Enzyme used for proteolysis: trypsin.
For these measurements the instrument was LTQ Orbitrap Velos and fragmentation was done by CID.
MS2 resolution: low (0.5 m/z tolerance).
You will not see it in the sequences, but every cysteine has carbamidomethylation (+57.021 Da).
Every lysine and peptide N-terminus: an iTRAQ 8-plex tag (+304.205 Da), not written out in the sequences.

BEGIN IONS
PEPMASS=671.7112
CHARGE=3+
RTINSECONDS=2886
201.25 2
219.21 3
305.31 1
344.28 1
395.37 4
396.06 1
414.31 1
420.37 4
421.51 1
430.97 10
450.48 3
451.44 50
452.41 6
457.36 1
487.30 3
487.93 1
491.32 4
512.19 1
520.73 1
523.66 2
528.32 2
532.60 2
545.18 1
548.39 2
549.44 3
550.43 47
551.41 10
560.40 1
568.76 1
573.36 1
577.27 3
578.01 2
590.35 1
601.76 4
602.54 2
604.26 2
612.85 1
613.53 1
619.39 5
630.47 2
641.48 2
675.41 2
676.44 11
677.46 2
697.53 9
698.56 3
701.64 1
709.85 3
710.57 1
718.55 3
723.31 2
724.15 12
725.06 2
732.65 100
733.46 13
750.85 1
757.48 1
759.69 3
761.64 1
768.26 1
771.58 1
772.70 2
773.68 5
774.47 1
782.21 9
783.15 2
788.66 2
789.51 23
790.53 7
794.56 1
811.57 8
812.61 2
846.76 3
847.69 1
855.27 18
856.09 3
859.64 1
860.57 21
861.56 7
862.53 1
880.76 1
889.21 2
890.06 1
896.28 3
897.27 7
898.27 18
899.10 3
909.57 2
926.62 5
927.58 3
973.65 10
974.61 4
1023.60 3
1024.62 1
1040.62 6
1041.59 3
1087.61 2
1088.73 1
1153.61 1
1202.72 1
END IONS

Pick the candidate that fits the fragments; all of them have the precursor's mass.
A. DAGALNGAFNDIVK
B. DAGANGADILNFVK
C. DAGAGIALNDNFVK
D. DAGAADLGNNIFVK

Final answer: C, DAGAGIALNDNFVK.

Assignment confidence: 99%
Marked peaks: 420.37 -> b1, 421.51 -> b1 iso1, 430.97 -> b7++, 451.44 -> y1, 452.41 -> y1 iso1, 487.30 -> b8++, 491.32 -> b2, 550.43 -> y2, 551.41 -> y2 iso1, 619.39 -> b4, 676.44 -> b5, 677.46 -> b5 iso1, 697.53 -> y3, 698.56 -> y3 iso1, 732.65 -> b12++, 782.21 -> b13++, 789.51 -> b6, 790.53 -> b6 iso1, 811.57 -> y4, 812.61 -> y4 iso1, 860.57 -> b7, 861.56 -> b7 iso1, 926.62 -> y5, 927.58 -> y5 iso1, 973.65 -> b8, 974.61 -> b8 iso1, 1023.60 -> y6-NH3, 1024.62 -> y6-NH3 iso1, 1040.62 -> y6, 1041.59 -> y6 iso1